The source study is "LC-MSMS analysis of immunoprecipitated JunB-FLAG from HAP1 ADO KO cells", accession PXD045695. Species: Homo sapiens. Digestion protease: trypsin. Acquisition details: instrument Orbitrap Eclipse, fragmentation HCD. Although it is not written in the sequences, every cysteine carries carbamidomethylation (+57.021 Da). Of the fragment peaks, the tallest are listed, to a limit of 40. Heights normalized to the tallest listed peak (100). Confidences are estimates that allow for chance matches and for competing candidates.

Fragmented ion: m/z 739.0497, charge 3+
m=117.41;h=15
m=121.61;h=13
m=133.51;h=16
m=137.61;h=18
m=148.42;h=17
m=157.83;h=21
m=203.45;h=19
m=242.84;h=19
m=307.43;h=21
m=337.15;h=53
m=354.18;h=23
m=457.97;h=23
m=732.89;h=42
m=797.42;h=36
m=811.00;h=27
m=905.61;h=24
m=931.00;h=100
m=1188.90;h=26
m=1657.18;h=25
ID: EPQPGLEPREGTEAEPLPLR
Match confidence: about even
Identified fragments: b3-H2O (337.15) | y13 2+ (732.89) | y14 2+ (797.42) | y17 2+ (931.00)